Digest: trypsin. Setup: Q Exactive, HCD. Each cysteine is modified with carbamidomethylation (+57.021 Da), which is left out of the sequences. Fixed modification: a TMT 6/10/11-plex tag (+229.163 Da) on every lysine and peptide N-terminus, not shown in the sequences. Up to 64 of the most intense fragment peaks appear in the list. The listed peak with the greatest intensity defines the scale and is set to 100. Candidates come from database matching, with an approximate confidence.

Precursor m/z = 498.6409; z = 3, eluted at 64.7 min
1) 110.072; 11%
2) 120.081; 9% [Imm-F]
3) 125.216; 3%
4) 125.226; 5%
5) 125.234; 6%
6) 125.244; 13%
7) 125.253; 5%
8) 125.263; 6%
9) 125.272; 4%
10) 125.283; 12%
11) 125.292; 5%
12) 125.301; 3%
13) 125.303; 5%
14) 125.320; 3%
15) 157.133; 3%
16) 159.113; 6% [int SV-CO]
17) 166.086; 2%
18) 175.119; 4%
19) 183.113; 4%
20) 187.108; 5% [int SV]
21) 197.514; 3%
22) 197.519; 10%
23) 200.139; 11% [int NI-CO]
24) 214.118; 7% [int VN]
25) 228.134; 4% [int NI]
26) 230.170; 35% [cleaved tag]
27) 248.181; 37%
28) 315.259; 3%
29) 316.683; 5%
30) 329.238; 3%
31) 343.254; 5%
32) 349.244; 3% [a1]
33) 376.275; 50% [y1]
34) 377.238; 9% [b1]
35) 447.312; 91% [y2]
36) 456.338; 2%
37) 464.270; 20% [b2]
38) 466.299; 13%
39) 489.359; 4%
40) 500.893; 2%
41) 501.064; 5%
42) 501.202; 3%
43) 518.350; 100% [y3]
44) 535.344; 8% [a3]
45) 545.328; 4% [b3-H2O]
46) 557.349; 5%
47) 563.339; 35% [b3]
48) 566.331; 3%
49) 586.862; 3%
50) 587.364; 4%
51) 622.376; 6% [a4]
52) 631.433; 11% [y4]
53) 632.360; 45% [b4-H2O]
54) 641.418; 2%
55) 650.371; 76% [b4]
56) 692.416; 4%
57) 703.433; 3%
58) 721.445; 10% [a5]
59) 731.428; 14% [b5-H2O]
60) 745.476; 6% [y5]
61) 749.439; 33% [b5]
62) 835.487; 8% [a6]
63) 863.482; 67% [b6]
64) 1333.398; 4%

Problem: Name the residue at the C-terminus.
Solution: Lysine [K].

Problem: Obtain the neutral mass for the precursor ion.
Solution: The expression (m/z − 1.00728) × 3 evaluates to 1492.901 Da.

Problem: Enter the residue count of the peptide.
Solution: Length: 10 residues.

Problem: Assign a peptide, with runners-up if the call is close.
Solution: FSVSVNIAAK
Match probability: 99%
Lower-ranked matches: n/a

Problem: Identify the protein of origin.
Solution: Inter-alpha-trypsin inhibitor heavy chain H3 (A0A8C5A6D4), residues 121 to 130; the same sequence is also encoded elsewhere (other genes: 13).

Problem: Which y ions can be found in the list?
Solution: y1, y2, y3, y4 and y5.